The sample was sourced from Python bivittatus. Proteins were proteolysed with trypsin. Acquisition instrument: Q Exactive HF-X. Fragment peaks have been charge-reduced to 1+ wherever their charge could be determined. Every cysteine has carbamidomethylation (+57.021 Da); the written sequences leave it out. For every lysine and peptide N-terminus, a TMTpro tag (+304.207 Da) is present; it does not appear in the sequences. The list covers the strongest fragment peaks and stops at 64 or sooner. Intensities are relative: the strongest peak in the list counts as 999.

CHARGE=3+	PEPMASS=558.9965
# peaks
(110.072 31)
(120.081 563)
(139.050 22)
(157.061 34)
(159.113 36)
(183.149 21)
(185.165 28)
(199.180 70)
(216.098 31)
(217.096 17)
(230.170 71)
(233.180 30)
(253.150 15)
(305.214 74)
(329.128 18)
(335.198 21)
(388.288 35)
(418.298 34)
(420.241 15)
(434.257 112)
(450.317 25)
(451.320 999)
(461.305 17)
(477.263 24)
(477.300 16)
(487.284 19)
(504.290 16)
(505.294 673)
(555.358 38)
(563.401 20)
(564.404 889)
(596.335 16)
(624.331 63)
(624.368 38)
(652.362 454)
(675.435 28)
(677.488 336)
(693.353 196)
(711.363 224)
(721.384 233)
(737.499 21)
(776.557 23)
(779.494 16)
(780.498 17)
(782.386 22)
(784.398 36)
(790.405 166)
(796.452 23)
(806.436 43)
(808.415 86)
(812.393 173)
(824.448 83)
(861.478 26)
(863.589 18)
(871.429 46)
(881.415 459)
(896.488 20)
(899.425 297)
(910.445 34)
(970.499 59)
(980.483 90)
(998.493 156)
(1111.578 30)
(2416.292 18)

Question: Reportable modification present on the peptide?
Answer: None to report.

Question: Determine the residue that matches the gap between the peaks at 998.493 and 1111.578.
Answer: The step is 113.085; leucine or isoleucine (L/I) has residue mass 113.084 and matches it.

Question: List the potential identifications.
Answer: EAFCSVIIK - confident, 99%

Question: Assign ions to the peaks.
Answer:
mz,ion
120.081,imm(F)
305.214,whole tag
434.257,b1
451.320,y1
477.300,a2
487.284,b2-H2O
505.294,b2
564.404,y2
624.368,a3
652.362,b3
677.488,y3
776.557,y4
784.398,a4
812.393,b4
863.589,y5
871.429,a5
881.415,b5-H2O
899.425,b5
970.499,a6
980.483,b6-H2O
998.493,b6
1111.578,b7

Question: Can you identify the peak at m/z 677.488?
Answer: At m/z 677.488 the ion is y3, which denotes the last 3 residues (IIK), charge 1+.

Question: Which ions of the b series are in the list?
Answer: b1, b2, b3, b4, b5, b6 and b7.

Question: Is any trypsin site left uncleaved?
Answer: No, none.